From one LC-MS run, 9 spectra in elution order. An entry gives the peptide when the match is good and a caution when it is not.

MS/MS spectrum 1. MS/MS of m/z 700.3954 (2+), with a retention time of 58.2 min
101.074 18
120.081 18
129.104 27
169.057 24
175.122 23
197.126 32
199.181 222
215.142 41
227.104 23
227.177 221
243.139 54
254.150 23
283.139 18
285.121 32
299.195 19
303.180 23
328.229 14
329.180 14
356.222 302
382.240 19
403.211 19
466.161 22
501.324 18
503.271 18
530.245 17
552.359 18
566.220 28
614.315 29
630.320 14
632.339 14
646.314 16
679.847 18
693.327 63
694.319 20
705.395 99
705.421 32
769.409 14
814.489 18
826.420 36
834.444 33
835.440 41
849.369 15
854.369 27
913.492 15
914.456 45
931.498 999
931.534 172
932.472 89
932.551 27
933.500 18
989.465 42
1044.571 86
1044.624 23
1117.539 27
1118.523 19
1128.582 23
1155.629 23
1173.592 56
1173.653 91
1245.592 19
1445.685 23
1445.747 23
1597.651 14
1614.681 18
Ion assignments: none
Proposed peptide: unknown
Observed mass: 1398.776 Da

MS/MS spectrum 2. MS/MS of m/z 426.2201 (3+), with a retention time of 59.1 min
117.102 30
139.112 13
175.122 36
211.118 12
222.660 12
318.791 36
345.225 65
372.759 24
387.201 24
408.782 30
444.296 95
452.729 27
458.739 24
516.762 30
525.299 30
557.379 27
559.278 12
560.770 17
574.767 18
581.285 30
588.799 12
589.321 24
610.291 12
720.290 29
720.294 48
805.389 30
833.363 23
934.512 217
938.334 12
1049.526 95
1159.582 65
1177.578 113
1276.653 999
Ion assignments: 175.122 (y1), 345.225 (y3), 444.296 (y4), 557.379 (y5), 934.512 (y8), 1049.526 (y9), 1177.578 (y10), 720.290 (b6), 833.363 (b7), 516.762 (y9-17^2), 1159.582 (y10-18), 1276.653 (p)
Proposed peptide: VQDPLEIVGLR + a calcium ion in place of two protons (+37.947 Da) (site open) (confidence 0.90)
Observed mass: 1275.638 Da

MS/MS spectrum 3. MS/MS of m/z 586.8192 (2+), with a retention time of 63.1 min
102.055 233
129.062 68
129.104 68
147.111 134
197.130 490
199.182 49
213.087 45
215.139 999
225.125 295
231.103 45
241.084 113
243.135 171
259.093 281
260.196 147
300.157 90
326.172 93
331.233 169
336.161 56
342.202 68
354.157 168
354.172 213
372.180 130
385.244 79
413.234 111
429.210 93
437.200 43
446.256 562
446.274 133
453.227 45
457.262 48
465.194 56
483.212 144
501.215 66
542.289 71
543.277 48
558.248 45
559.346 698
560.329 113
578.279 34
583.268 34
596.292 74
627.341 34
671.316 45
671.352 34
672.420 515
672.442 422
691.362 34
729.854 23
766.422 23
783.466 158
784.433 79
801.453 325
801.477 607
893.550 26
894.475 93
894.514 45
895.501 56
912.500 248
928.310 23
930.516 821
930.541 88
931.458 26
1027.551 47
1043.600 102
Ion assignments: none
Proposed peptide: unidentified
Observed mass: 1171.624 Da

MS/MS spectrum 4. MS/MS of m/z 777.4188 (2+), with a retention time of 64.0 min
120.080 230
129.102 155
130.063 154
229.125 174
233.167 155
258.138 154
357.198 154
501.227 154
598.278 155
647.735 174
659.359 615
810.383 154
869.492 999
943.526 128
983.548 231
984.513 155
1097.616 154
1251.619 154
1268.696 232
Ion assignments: 659.359 (y6), 869.492 (y8), 983.548 (y9), 1268.696 (y12), 229.125 (y2-17)
Proposed peptide: ALTN(deam)GLNPLGGIWAR (confidence 0.45) or ALTNGLN(deam)PLGGIWAR (confidence 0.45)
Too few site-determining ions to place the modification firmly.
Observed mass: 1552.823 Da

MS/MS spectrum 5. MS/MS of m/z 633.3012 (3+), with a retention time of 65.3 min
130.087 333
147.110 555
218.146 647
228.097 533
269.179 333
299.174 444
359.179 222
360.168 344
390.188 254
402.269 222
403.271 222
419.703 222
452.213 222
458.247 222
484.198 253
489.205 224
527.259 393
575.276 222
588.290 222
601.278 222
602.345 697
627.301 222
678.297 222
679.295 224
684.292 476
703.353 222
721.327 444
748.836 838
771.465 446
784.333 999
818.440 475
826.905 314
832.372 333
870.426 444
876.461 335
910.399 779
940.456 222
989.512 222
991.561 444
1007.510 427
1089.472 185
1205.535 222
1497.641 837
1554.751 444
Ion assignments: 147.110 (y1), 218.146 (y2), 402.269 (y4), 602.345 (y6), 818.440 (y8), 826.905 (y16^2), 870.426 (y17^2), 910.399 (b9), 130.087 (y1-17), 228.097 (b3-18), 627.301 (p-18^3)
Proposed peptide: GTSVLGLEDGLSEAEALAK and a calcium ion in place of two protons (+37.947 Da), position not fixed by the fragments (confidence 0.40)
Observed mass: 1896.882 Da

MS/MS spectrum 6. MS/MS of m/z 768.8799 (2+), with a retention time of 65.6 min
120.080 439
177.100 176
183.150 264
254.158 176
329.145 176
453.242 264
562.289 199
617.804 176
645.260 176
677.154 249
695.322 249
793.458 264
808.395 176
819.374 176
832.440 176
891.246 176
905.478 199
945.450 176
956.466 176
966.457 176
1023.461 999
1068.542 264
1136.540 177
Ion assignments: 329.145 (y2), 819.374 (y8), 966.457 (y9), 1023.461 (y10), 1136.540 (y11), 832.440 (b9), 177.100 (a2), 120.080 (immonium F)
Proposed peptide: FGVPLGFGGPHAAYF (confidence 0.90)
Chemical formula: C77H101N17O17
Precursor error: -7.1 ppm
Observed mass: 1535.745 Da

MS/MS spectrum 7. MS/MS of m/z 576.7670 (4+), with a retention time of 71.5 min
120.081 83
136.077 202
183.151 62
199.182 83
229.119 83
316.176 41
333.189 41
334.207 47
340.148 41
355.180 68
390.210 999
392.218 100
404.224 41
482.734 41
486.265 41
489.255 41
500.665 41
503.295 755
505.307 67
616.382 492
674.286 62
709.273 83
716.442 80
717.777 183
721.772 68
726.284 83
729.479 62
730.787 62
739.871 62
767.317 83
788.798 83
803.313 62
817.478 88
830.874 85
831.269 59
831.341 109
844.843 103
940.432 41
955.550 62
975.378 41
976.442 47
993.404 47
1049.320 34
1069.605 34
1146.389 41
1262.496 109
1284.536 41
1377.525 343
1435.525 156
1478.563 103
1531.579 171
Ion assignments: 333.189 (y3), 390.210 (y4), 503.295 (y5), 616.382 (y6), 229.119 (b2), 993.404 (b8), 1262.496 (b11), 1377.525 (b12), 1478.563 (b13), 486.265 (y5-17), 975.378 (b8-18), 120.081 (immonium F), 136.077 (immonium Y)
Proposed peptide: DLLSTYDFPGDDTPIIIGSAR with a calcium ion in place of two protons (+37.947 Da) (unlocalised) (confidence 0.40)
Observed mass: 2303.039 Da

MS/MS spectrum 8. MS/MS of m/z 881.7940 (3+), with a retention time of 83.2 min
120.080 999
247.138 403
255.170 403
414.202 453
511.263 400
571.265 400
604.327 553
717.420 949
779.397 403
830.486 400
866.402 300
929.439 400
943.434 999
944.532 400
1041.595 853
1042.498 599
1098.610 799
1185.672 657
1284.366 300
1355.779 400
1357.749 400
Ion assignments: 604.327 (y6), 717.420 (y7), 830.486 (y8), 944.532 (y9), 1041.595 (y10), 1098.610 (y11), 1355.779 (y14), 943.434 (b10), 1042.498 (b11), 120.080 (immonium F)
Proposed peptide: TLADALN(deam)GADVFVGLSGPNLLSAEGLK (confidence 0.90)
Chemical formula: C117H191N29O40
Precursor error: -7.6 ppm
Observed mass: 2642.360 Da

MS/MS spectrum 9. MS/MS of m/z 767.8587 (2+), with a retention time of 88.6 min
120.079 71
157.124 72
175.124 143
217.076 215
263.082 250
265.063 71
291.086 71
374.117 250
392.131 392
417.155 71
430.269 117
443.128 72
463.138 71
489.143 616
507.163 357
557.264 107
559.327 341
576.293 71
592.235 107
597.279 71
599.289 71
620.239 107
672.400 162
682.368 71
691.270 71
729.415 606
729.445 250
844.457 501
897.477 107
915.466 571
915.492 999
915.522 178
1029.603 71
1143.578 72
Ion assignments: 559.327 (y5), 672.400 (y6), 729.415 (y7), 844.457 (y8), 915.492 (y9), 1143.578 (y11), 392.131 (b3), 507.163 (b4), 620.239 (b5), 691.270 (b6), 897.477 (y9-18), 374.117 (b3-18), 489.143 (b4-18), 263.082 (a2), 120.079 (immonium F)
Proposed peptide: C(pyrocam)FTDIADGIEALAR (confidence 0.75)
Observed mass: 1533.703 Da

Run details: Digestion was done with trypsin. The peptides were measured on Orbitrap Fusion.